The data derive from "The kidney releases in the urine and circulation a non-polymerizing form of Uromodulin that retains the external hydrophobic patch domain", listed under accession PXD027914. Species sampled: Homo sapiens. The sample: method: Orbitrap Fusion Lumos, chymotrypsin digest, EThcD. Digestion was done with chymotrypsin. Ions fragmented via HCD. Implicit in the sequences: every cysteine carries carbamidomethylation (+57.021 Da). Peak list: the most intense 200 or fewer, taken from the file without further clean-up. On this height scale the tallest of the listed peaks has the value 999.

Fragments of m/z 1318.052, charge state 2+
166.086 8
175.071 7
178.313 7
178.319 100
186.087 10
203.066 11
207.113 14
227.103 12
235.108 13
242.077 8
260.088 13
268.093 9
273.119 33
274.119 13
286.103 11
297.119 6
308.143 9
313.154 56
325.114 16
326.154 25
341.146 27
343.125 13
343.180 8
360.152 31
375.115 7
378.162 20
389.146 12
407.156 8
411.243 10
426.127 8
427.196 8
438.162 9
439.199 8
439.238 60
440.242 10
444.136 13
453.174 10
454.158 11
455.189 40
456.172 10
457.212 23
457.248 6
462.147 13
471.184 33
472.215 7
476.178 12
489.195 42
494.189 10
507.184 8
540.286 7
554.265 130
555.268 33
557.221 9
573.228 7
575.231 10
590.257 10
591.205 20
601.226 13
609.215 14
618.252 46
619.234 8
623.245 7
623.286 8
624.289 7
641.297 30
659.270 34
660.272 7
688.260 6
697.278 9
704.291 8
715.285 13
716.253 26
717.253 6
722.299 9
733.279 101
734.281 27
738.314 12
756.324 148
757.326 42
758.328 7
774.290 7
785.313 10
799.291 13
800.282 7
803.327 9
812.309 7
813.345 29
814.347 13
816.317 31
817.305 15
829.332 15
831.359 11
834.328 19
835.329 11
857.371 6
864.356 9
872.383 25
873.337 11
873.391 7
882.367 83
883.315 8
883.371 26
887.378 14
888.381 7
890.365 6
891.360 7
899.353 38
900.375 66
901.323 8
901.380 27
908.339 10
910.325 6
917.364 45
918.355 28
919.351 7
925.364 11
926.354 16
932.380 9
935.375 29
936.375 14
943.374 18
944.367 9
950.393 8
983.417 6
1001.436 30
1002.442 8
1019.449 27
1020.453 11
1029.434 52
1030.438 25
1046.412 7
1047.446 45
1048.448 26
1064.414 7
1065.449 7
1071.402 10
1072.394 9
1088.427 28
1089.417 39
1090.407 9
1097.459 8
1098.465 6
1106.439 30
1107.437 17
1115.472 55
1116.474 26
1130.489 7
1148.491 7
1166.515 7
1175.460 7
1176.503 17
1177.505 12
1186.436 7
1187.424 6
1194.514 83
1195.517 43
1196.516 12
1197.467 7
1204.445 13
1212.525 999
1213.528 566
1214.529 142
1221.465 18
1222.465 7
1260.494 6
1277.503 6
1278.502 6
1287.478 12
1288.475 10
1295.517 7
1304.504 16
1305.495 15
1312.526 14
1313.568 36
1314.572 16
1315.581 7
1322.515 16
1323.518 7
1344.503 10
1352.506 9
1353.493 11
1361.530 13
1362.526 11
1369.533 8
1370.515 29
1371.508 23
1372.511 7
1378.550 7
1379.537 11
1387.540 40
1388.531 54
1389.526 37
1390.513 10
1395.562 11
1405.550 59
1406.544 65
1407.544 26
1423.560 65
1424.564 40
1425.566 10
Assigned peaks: y1 at 166.086; internal-SS at 175.071; internal-GQ at 186.087; internal-DS at 203.066; internal-SF-CO at 207.113; internal-PE at 227.103; internal-SF at 235.108; internal-SDG-H2O at 242.077; internal-SDG at 260.088; internal-SGQ at 273.119; b3-H2O at 286.103; y2 at 313.154; internal-PPM at 326.154; internal-PEN at 341.146; b4-H2O at 343.125; internal-SSGQ at 360.152; internal-DSDG at 375.115; internal-DGSF at 407.156; y4-H2O at 439.199; internal-PPML at 439.238; internal-PPML M+1 at 440.242; internal-PENN at 455.189; y4 at 457.212; b5-H2O at 471.184; b5 at 489.195; internal-NYN(deam)T at 494.189; internal-NNYN(deam) at 507.184; internal-PPMLD at 554.265; internal-PPMLD M+1 at 555.268; internal-PENNY at 618.252; internal-PPMLDS at 641.297; y6 at 659.270; y6 M+1 at 660.272; b7-H2O at 697.278; b7 at 715.285; internal-PENNYN(deam) at 733.279; internal-PENNYN(deam) M+1 at 734.281; y7 at 774.290; b8-NH3 at 812.309; b8 at 829.332; y8 at 887.378; y8 M+1 at 888.381; b9-H2O at 925.364; b9-NH3 at 926.354; b9 at 943.374; b10-H2O at 1088.427; b10-NH3 at 1089.417; y10-H2O at 1097.459; y10-H2O M+1 at 1098.465; b10 at 1106.439; b10 M+1 at 1107.437; y10 at 1115.472; y10 M+1 at 1116.474; y11-H2O at 1194.514; y11-H2O M+1 at 1195.517; y11-H2O M+2 at 1196.516; b11-NH3 at 1204.445; y11 at 1212.525; y11 M+1 at 1213.528; y11 M+2 at 1214.529; b11 at 1221.465; b11 M+1 at 1222.465; b12-H2O at 1304.504; y12 at 1313.568; y12 M+1 at 1314.572; y12 M+2 at 1315.581; b12 at 1322.515; b12 M+1 at 1323.518; a13 at 1395.562; b13-H2O at 1405.550; b13-NH3 at 1406.544; b13-NH3 M+1 at 1407.544; b13 at 1423.560; b13 M+1 at 1424.564; b13 M+2 at 1425.566
Candidates:
- ESSGQPENNYN(deam)TTPPMLDSDGSFF | 0.90
Mods: deamidation on N11
Calculated mass: 2634.0704 Da
Share of listed intensity explained: 63%
Protein match: Immunoglobulin heavy constant gamma 3 (IGHG3, P01860)
Protein positions: 312-335
Taxon: Homo sapiens
Order taken from the database: E1-Q5, P6-E7, P15-M16, S19-D20, G21-S22